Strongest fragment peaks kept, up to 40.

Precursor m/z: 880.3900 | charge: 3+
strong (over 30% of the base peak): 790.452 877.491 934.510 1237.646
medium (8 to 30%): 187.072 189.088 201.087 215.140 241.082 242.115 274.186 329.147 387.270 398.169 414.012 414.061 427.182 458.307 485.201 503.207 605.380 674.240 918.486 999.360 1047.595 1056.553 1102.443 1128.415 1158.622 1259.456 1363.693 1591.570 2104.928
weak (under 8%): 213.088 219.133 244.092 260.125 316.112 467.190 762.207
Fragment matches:
187.072 → internal-GE
241.082 → b2-H2O
274.186 → y2
316.112 → internal-GEE
387.270 → y3
458.307 → y4
605.380 → y5
790.452 → y7
877.491 → y8
934.510 → y9
999.360 → b8-H2O
1047.595 → y10
1128.415 → b9-H2O
1158.622 → y11-H2O
1259.456 → b10-H2O
Call: Q(deam)EDVEDHYEMGEELGSGQFAIVR, 0.70; QEDVEDHYEMGEELGSGQFAIVR picked at isotope +1, 0.20
Either deamidation, or the instrument picked a heavier isotope.
From protein: Death-associated protein kinase 3 (DAPK3, O43293); Taxon: Homo sapiens; Observed mass: 2638.148 Da

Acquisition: Organism: Homo sapiens. Proteins were digested with trypsin. The fragmentation method was HCD.